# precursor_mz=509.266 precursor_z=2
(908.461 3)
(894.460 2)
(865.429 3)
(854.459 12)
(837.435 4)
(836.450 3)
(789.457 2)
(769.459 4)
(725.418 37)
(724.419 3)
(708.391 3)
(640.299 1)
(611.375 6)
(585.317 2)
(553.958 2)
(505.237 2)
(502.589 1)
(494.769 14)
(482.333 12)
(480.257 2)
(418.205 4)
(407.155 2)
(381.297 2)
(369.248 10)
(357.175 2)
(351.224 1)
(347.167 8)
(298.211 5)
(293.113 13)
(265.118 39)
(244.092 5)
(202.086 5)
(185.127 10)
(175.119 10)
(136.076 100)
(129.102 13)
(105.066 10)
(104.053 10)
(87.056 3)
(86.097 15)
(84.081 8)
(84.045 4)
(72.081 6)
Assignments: 185.127 (y1 +R(+10.01)) | 298.211 (y2 +L) | 369.248 (y3 +A) | 482.333 (y4 +L) | 611.375 (y5 +E) | 725.418 (y6 +N) | 854.459 (y7 +E) | 293.113 (b2 +YE) | 407.155 (b3 +N) | 708.391 (y6-NH3) | 836.450 (y7-H2O) | 837.435 (y7-NH3) | 265.118 (a2) | 244.092 (internal-EN) | 357.175 (internal-NEL) | 84.045 (immonium E-H2O) | 86.097 (immonium L/I) | 87.056 (immonium N) | 136.076 (immonium Y)
Potential peptides:
  YENELALR(+10.01) | very strong, 99%
Molecular formula: C38[13C]6H70N8[15N]4O15
Calculated mass: 1016.5166 Da
Explained intensity: 71%
Protein match: Keratin, type I cytoskeletal 12 (Krt12, Q64291)
Residues: 211-218
Taxon: Mus musculus
Stretches of unproven order: none

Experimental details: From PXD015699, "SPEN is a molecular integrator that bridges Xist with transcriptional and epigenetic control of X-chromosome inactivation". The sample comes from Mus musculus. Conditions of this sample: material: nuclear extract; extract: GFP-trap immunoprecipitate. For digestion, trypsin was used. Instrument used: Q Exactive HF-X. Fragmentation used: HCD.